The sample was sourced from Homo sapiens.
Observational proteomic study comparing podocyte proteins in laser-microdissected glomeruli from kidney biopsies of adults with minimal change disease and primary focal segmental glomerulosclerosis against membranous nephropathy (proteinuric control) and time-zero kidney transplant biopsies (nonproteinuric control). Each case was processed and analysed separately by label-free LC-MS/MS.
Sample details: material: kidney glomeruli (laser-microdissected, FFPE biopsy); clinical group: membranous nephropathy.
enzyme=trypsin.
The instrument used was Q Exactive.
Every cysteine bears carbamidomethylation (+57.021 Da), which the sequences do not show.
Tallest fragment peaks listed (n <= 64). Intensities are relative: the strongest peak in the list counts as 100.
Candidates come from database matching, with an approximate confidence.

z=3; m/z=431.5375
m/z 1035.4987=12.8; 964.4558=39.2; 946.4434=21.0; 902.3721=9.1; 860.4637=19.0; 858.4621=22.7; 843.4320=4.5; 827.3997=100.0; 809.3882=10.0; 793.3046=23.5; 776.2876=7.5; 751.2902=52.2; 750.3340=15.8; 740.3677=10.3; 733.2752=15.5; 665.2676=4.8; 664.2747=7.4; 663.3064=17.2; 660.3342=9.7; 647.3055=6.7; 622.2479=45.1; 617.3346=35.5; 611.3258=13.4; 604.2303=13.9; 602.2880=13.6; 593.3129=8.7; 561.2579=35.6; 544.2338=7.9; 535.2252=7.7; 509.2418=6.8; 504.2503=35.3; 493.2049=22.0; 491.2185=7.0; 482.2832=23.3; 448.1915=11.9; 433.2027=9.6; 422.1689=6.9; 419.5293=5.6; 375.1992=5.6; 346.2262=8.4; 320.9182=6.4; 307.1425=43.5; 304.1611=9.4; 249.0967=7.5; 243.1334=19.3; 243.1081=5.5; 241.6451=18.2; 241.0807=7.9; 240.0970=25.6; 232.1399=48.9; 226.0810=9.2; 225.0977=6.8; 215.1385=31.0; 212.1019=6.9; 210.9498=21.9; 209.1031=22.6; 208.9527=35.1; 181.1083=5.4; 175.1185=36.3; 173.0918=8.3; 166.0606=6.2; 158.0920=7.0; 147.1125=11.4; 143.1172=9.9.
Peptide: EQAHSEEHLGR (high, 99%)
Mods: none
Monoisotopic mass: 1291.5905 Da
Share of listed intensity explained: 38%
Backbone bonds with an ion: 8 of 10
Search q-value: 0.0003
Source protein: Microtubule-associated protein tau (MAPT, P10636)
Residues whose order the peaks leave open: E1-Q2, H8-L9
Peak labels:
175.1185,y(1) +R
232.1399,y(2) +G
482.2832,y(4) +HL
241.6451,y(4)++
611.3258,y(5) +E
740.3677,y(6) +E
827.3997,y(7) +S
964.4558,y(8) +H
1035.4987,y(9) +A
158.0920,y(1)-NH3
593.3129,y(5)-H2O
809.3882,y(7)-H2O
946.4434,y(8)-H2O
509.2418,y(9)-H2O++
240.0970,b(2)-H2O
241.0807,b(2)-NH3
448.1915,b(4)-H2O
535.2252,b(5)-H2O
793.3046,b(7)-H2O